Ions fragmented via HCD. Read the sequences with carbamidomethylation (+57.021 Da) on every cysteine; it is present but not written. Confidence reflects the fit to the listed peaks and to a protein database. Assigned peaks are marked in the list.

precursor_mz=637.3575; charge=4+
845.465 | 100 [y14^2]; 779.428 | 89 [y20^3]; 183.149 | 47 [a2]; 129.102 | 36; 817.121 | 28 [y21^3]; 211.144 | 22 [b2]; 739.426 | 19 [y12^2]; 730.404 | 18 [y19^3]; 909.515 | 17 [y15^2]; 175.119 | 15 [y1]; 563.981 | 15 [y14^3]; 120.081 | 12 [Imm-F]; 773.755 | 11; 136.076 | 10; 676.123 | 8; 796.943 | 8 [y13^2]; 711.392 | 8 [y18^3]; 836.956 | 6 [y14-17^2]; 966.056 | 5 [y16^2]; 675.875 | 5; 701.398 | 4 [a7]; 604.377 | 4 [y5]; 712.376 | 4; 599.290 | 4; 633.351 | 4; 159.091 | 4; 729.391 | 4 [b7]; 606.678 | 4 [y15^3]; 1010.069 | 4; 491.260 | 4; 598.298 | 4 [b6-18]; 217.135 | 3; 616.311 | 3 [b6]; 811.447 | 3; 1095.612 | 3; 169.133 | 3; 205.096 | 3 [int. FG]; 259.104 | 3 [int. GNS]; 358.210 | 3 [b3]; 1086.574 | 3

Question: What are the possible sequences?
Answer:
1) PLFGNSLKPDSLRFQLETSLKR, probability 0.99

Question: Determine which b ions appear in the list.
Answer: b2, b3, b6 and b7.

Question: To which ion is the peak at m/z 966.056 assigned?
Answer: The signal at m/z 966.056 corresponds to y16^2, namely the last 16 residues (LKPDSLRFQLETSLKR), charge 2+.

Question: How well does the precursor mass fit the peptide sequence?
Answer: Using the theoretical m/z of 637.3577, one obtains an error of -0.3 ppm.

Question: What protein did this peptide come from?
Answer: Aldo-keto reductase family 7 member A3 (AKR7A3, O95154), residues 80 to 101.